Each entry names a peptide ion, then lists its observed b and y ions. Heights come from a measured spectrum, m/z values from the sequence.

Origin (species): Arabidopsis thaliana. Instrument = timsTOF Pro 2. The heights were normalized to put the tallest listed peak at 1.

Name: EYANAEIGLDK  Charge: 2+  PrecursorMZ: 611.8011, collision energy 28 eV
[293.113 0.37] <b2>
[432.245 1.00] <y4>
[545.329 0.65] <y5>
[549.230 0.65] <b5>
[674.372 0.88] <y6>
[745.409 0.84] <y7>
[859.452 0.87] <y8>
[930.489 0.83] <y9>

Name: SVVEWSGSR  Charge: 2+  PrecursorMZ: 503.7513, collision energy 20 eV
[286.176 0.57] <b3>
[319.172 0.54] <y3>
[406.204 1.00] <y4>
[415.219 0.82] <b4>
[592.284 0.76] <y5>
[721.326 0.74] <y6>
[745.352 0.39] <b7>
[820.395 0.64] <y7>

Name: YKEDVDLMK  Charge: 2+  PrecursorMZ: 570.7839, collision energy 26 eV
[278.153 0.82] <y2>
[391.237 0.32] <y3>
[536.235 0.47] <b4>
[605.333 0.36] <y5>
[720.360 0.70] <y6>
[750.330 0.84] <b6>
[849.402 0.43] <y7>
[863.415 0.54] <b7>
[977.497 1.00] <y8>

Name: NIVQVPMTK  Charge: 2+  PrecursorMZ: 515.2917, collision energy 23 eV
[228.134 0.52] <b2>
[248.160 0.48] <y2>
[327.203 0.32] <b3>
[455.261 0.47] <b4>
[476.254 0.67] <y4>
[554.330 0.26] <b5>
[575.322 0.39] <y5>
[703.381 0.60] <y6>
[802.449 1.00] <y7>

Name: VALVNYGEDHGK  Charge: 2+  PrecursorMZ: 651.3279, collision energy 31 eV
[284.197 0.37] <b3>
[383.265 0.59] <b4>
[497.308 0.39] <b5>
[642.284 0.11] <y6>
[660.372 0.36] <b6>
[805.348 0.73] <y7>
[919.390 1.00] <y8>
[1018.459 0.59] <y9>
[1131.543 0.29] <y10>
[1202.580 0.29] <y11>

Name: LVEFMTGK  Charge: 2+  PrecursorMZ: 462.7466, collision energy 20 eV
[305.182 0.35] <y3>
[436.222 0.46] <y4>
[583.291 0.34] <y5>
[712.333 1.00] <y6>
[811.402 0.87] <y7>

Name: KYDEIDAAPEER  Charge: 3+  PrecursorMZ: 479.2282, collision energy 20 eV
[265.632 0.48] <y4++>
[418.195 0.60] <b7++>
[433.204 0.54] <y3>
[530.257 1.00] <y4>
[536.235 0.21] <b4>
[601.294 0.22] <y5>
[649.319 0.48] <b5>
[654.291 0.72] <y11++>
[764.346 0.78] <b6>
[787.358 0.23] <y7>
[835.383 0.46] <b7>
[906.420 0.08] <b8>

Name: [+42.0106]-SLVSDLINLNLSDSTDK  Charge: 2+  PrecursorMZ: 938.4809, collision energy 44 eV
[342.202 0.45] <b3>
[363.187 0.27] <y3>
[429.234 0.51] <b4>
[450.219 0.28] <y4>
[544.261 0.54] <b5>
[565.246 0.55] <y5>
[652.278 0.39] <y6>
[657.345 1.00] <b6>
[765.362 0.05] <y7>
[770.429 0.47] <b7>
[879.405 0.27] <y8>
[884.472 0.54] <b8>
[992.490 0.58] <y9>
[997.556 0.50] <b9>
[1106.532 0.56] <y10>
[1219.616 0.10] <y11>
[1447.728 0.15] <y13>
[1534.760 0.24] <y14>